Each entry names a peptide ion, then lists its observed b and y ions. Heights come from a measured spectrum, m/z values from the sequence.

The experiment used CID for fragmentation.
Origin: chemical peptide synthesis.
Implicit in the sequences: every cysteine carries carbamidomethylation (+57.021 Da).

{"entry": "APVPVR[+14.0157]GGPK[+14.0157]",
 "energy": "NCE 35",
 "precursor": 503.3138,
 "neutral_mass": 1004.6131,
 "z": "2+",
 "msms": {"934.583": [1, "y_9"], "845.499": [1, "b_9"], "837.531": [14, "y_8"], "748.446": [6, "b_8"], "738.462": [100, "y_7"], "641.409": [2, "y_6"], "634.404": [2, "b_6"], "542.341": [2, "y_5"], "467.795": [52, "y_9(2+)"], "464.287": [1, "b_5"], "423.253": [2, "b_9(2+)"], "419.269": [24, "y_8(2+)"], "372.224": [7, "y_4"], "369.735": [88, "y_7(2+)"], "315.203": [2, "y_3"], "268.166": [10, "b_3"], "258.181": [3, "y_2"], "169.097": [15, "b_2"]}}

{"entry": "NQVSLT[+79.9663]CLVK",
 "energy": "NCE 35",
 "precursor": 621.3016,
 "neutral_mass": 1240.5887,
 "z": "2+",
 "msms": {"1095.490": [10, "b_9"], "999.494": [84, "y_8"], "996.422": [3, "b_8"], "900.426": [100, "y_7"], "883.338": [2, "b_7"], "813.394": [15, "y_6"], "700.310": [24, "y_5"], "564.280": [12, "y_9(2+)"], "542.293": [4, "b_5"], "519.296": [15, "y_4"], "500.251": [4, "y_8(2+)"], "450.717": [1, "y_7(2+)"], "429.209": [7, "b_4"], "407.201": [1, "y_6(2+)"], "359.265": [3, "y_3"], "342.177": [48, "b_3"], "246.181": [7, "y_2"], "243.109": [46, "b_2"]}}

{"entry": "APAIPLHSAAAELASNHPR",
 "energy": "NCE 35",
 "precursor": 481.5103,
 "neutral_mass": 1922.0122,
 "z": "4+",
 "msms": {"787.446": [6, "b_8"], "785.908": [19, "y_15(2+)"], "681.343": [4, "y_6"], "680.839": [3, "y_13(2+)"], "621.846": [3, "b_13(2+)"], "617.999": [12, "y_18(3+)"], "612.310": [9, "y_12(2+)"], "610.306": [3, "y_5"], "585.648": [38, "y_17(3+)"], "568.794": [6, "y_11(2+)"], "565.304": [6, "b_12(2+)"], "563.355": [6, "b_6"], "561.969": [12, "y_16(3+)"], "551.290": [3, "b_17(3+)"], "533.275": [3, "y_10(2+)"], "524.274": [100, "y_15(3+)"], "497.757": [1, "y_9(2+)"], "465.264": [4, "b_10(2+)"], "462.238": [15, "y_8(2+)"], "454.229": [7, "y_13(3+)"], "409.231": [3, "y_3"], "397.717": [3, "y_7(2+)"], "394.227": [1, "b_8(2+)"], "353.218": [6, "b_4"], "350.711": [3, "b_7(2+)"], "305.656": [1, "y_5(2+)"], "272.172": [3, "y_2"], "240.134": [4, "b_3"], "169.097": [6, "b_2"]}}

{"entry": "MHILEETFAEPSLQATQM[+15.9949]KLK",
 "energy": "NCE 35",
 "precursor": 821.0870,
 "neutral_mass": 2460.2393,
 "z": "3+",
 "msms": {"1389.741": [2, "y_12"], "1260.698": [13, "y_11"], "1201.556": [9, "b_10"], "1165.607": [4, "y_20(2+)"], "1158.074": [4, "b_20(2+)"], "1101.532": [2, "b_19(2+)"], "1097.077": [100, "y_19(2+)"], "1076.613": [1, "y_9"], "1072.513": [4, "b_9"], "1040.535": [83, "y_18(2+)"], "1001.476": [4, "b_8"], "983.993": [37, "y_17(2+)"], "963.529": [4, "y_8"], "919.472": [21, "y_16(2+)"], "854.408": [12, "b_7"], "835.471": [4, "y_7"], "804.427": [12, "y_14(2+)"], "764.433": [3, "y_6"], "753.360": [5, "b_6"], "730.893": [9, "y_13(2+)"], "695.374": [3, "y_12(2+)"], "663.386": [2, "y_5"], "630.853": [18, "y_11(2+)"], "624.317": [6, "b_5"], "538.810": [1, "y_9(2+)"], "495.275": [4, "b_4"], "382.720": [4, "y_6(2+)"], "382.191": [20, "b_3"], "269.107": [16, "b_2"]}}

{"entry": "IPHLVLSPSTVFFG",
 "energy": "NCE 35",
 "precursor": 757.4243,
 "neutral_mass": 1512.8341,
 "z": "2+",
 "msms": {"1291.741": [25, "b_12"], "1166.646": [3, "y_11"], "1144.672": [40, "b_11"], "1053.562": [1, "y_10"], "1045.604": [5, "b_10"], "954.493": [4, "y_9"], "944.556": [3, "b_9"], "841.409": [8, "y_8"], "719.908": [100, "b_13(2+)"], "700.882": [4, "y_13(2+)"], "673.440": [12, "b_6"], "657.324": [4, "y_6"], "652.356": [3, "y_12(2+)"], "646.374": [37, "b_12(2+)"], "572.840": [17, "b_11(2+)"], "570.292": [3, "y_5"], "560.355": [10, "b_5"], "523.306": [1, "b_10(2+)"], "472.782": [1, "b_9(2+)"], "461.287": [1, "b_4"], "429.266": [2, "b_8(2+)"], "370.176": [10, "y_3"], "348.203": [1, "b_3"], "223.108": [3, "y_2"]}}

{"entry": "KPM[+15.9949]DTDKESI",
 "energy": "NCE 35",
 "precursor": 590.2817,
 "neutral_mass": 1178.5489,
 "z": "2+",
 "msms": {"1051.461": [20, "y_9"], "961.430": [25, "b_8"], "954.408": [8, "y_8"], "832.387": [49, "b_7"], "807.373": [10, "y_7"], "704.292": [47, "b_6"], "692.346": [16, "y_6"], "526.234": [65, "y_9(2+)"], "524.734": [100, "b_9(2+)"], "488.217": [29, "b_4"], "481.218": [84, "b_8(2+)"], "477.708": [6, "y_8(2+)"], "476.271": [20, "y_4"], "373.190": [4, "b_3"], "348.177": [4, "y_3"], "226.155": [22, "b_2"], "219.134": [18, "y_2"]}}

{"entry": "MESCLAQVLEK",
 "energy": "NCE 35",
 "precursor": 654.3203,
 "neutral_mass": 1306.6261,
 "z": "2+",
 "msms": {"1176.593": [6, "y_10"], "1161.528": [14, "b_10"], "1047.550": [100, "y_9"], "1032.485": [19, "b_9"], "960.518": [19, "y_8"], "919.401": [16, "b_8"], "820.333": [9, "b_7"], "800.488": [23, "y_7"], "692.274": [10, "b_6"], "687.404": [50, "y_6"], "621.237": [22, "b_5"], "616.366": [27, "y_5"], "588.800": [7, "y_10(2+)"], "524.279": [17, "y_9(2+)"], "508.153": [7, "b_4"], "488.308": [22, "y_4"], "480.763": [2, "y_8(2+)"], "389.239": [20, "y_3"], "348.122": [8, "b_3"], "276.155": [11, "y_2"], "261.090": [25, "b_2"]}}

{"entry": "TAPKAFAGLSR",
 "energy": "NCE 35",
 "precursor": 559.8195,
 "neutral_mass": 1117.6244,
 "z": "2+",
 "msms": {"946.547": [5, "y_9"], "849.494": [2, "y_8"], "721.399": [20, "y_7"], "650.362": [8, "y_6"], "509.296": [3, "y_10(2+)"], "503.294": [3, "y_5"], "473.777": [100, "y_9(2+)"], "469.277": [2, "b_5"], "432.257": [3, "y_4"], "425.251": [3, "y_8(2+)"]}}